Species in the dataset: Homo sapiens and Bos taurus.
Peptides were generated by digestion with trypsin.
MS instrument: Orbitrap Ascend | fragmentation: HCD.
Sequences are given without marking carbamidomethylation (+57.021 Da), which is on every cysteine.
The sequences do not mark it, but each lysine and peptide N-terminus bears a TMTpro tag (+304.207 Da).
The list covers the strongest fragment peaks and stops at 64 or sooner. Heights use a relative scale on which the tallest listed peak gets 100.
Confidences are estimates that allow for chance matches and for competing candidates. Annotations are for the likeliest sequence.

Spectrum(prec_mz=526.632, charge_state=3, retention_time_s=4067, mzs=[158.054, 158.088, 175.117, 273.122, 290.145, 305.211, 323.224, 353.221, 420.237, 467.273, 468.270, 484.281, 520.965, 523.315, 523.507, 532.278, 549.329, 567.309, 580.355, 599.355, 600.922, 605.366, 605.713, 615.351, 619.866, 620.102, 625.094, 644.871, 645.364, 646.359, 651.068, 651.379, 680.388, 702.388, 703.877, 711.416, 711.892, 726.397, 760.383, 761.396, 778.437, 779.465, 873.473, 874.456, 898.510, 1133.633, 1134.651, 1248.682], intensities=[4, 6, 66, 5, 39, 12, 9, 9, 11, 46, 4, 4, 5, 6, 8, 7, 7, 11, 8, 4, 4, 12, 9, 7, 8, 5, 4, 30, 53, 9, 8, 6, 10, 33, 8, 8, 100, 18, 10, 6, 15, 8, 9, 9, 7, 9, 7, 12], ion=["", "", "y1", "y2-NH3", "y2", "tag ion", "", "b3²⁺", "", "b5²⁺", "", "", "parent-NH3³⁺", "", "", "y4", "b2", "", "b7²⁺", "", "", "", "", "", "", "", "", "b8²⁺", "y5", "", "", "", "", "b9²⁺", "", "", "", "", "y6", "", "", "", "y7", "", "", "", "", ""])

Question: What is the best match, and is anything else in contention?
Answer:
* PFRLDLLEDR (confidence 99%)

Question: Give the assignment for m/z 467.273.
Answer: mz=467.273; ion=b5²⁺; description=the first 5 residues (PFRLD), charge 2+

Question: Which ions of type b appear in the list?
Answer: b2, b3, b5, b7, b8 and b9.

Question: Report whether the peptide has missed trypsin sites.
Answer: 1: after R3.

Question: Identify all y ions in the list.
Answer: y1, y2, y4, y5, y6 and y7.